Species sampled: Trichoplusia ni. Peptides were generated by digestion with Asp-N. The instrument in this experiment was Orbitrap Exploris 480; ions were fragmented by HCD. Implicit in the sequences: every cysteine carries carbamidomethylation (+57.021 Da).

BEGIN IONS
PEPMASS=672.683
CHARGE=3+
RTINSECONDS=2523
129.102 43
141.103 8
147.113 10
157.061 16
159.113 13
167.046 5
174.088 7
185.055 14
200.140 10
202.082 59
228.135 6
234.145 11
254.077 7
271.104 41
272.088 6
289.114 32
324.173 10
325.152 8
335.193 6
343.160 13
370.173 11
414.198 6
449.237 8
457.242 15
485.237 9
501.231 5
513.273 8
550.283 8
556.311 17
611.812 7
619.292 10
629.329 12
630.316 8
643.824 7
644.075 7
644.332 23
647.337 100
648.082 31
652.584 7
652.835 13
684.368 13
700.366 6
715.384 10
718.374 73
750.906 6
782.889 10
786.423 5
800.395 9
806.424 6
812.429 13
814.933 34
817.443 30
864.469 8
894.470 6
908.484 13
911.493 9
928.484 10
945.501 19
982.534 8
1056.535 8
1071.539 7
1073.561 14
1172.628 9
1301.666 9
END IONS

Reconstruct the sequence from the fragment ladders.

Taking the precursor at m/z 672.683 with its charge of 3+, we get a neutral mass of 2015.027 Da.

y ladder as read from the C-terminus, with water plus a proton (19.018) as the base:
y1 147.113: +128.095 = K
y2 234.145: +87.032 = S
y3 335.193: +101.048 = T
y4 449.237: +114.044 = N
y5 550.283: +101.046 = T
y6 647.337: +97.054 = P
y7 718.374: +71.037 = A
y8 817.443: +99.069 = V
y9 945.501: +128.058 = Q
y10 1073.561: +128.060 = Q
y11 1172.628: +99.067 = V
y12 1301.666: +129.038 = E
Intact peptide (MH+) less the final y ion: 714.37 = an unresolved gap

Stepping through the b ions from the N-terminus, beginning from a proton (1.007):
b2 202.082: +201.075 = a gap (could be N + S, in either order)
b3 289.114: +87.032 = S
b ion 1071.539: +782.425 = an unresolved gap

b 289.114 plus y 1301.666 differs from the neutral mass plus two protons by 426.26 = an unresolved gap

Combined: [201.075 Da]S[426.26 Da]EVQQVAPTNTSK. These steps give only the mass of each gap.

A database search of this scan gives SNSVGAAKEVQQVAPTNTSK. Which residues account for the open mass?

Gap 201.075 -> SN (201.075)
Gap 426.26 -> VGAAK (426.259)
Calculated mass 2015.028 Da; observed 2015.027 Da.

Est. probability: 99%
Peak labels:
129.10 y1-H2O
147.11 y1
174.09 a2
185.06 b2-NH3
200.14 int(AK)
202.08 b2
228.14 int(VQ)
234.15 y2
271.10 b3-H2O
272.09 b3-NH3
289.11 b3
324.17 y6²⁺
335.19 y3
370.17 b4-H2O
414.20 b9-NH3²⁺
449.24 y4
485.24 int(EVQQ)
501.23 int(PTNTS)
550.28 y5
629.33 y6-H2O
630.32 y6-NH3
647.34 y6
700.37 y7-H2O
718.37 y7
750.91 y14²⁺
786.42 y15²⁺
806.42 y16-NH3²⁺
814.93 y16²⁺
817.44 y8
864.47 y17²⁺
945.50 y9
1056.54 y10-NH3
1071.54 b11
1073.56 y10
1172.63 y11
1301.67 y12